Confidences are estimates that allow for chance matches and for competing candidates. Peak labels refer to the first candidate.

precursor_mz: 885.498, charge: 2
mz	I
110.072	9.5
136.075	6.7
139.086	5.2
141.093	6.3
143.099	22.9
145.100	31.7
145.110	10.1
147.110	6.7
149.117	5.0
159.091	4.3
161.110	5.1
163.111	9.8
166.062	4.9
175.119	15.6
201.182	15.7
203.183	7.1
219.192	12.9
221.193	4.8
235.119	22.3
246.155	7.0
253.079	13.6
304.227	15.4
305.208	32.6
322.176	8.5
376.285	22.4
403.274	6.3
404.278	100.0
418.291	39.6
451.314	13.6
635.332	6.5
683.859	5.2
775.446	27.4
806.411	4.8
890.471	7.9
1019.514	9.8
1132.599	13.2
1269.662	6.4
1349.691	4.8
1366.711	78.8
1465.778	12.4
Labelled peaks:
110.07: Imm-H
159.09: Imm-W
175.12: y1
235.12: int PH
376.29: a1
404.28: b1
635.33: y10++
683.86: y11++
775.45: y6
890.47: y7
1019.51: y8
1132.60: y9
1269.66: y10
1349.69: y11-NH3
1366.71: y11
Sequence: [iTRAQ8plex]-VPHIEDTLWSIR, confident
Modifications: an iTRAQ 8-plex tag on the N-terminus
Elemental formula: C74[13C]7H128N21[15N]O22
Calculated mass: 1768.9779 Da
Matched intensity: 52%
Bonds covered: 7 of 11
Precursor neutral mass: 1768.981 Da

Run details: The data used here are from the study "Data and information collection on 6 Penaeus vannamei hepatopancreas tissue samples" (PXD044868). The sample is from Penaeus vannamei. Recorded for this sample: material: hepatopancreas; treatment: white spot syndrome virus infection; time: 12 h post infection. Proteins were cut into peptides with trypsin. For these measurements the instrument was Q Exactive HF.